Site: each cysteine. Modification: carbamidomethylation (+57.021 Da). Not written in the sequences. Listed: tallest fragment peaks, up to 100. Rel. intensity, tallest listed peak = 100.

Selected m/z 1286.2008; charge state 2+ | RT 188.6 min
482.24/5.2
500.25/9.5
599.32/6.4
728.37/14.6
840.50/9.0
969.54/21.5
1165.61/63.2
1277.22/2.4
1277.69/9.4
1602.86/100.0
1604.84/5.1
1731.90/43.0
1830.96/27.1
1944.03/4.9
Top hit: LKPGMTIVEPTSGNTGIGLAFVAAAR - tentative or LKPGMTLVEPTSGNTGIGLAFVAAAR - speculative
Leucine and isoleucine cannot be told apart here.
Neutral mass: 2570.387 Da
Fragment assignments (first sequence): {"y17": 1602.86, "y18": 1731.90, "y19": 1830.96, "y20": 1944.03, "y24^2+": 1165.61, "b8": 840.50, "b9": 969.54, "p-NH3^2+": 1277.69, "internal PGMTI": 500.25, "internal PGMTIV": 599.32}

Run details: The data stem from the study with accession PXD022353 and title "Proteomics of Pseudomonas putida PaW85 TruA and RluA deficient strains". The sample comes from Pseudomonas putida KT2440. Experimental condition: strain: PaW85 (KT2440 isogenic); material: whole cells; genotype: wild type; medium: M9 glucose + casamino acids; time: mid-log phase. Digestion: trypsin. The instrument used was LTQ Orbitrap XL.